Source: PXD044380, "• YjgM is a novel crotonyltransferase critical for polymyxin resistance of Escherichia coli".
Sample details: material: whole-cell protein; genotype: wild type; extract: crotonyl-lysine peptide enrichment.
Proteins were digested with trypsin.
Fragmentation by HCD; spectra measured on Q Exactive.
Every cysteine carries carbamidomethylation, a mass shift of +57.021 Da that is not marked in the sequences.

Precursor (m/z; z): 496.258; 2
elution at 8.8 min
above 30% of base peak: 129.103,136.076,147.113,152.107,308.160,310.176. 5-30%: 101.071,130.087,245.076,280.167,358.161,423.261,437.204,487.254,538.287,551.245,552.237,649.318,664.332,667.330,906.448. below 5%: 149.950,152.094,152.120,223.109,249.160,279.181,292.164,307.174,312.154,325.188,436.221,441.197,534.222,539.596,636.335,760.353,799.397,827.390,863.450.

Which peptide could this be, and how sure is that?
1) QK[Crotonyl]EDLYK (confident, 99%)

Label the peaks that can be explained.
{"147.113": "y1+", "310.176": "y2+", "423.261": "y3+", "538.287": "y4+", "667.330": "y5+", "863.450": "y6+", "325.188": "b2+", "129.103": "y1-H2O+", "130.087": "y1-NH3+", "292.164": "y2-H2O+", "649.318": "y5-H2O+", "307.174": "b2-H2O+", "308.160": "b2-NH3+", "436.221": "b3-H2O+", "437.204": "b3-NH3+", "551.245": "b4-H2O+", "664.332": "b5-H2O+", "827.390": "b6-H2O+", "101.071": "a1+", "487.254": "prec-H2O++", "245.076": "internal ED", "358.161": "internal EDL", "441.197": "internal K[Crotonyl]ED", "136.076": "imm Y"}

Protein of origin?
Uncharacterized protein YfgD (yfgD, P76569), residues 63 to 69.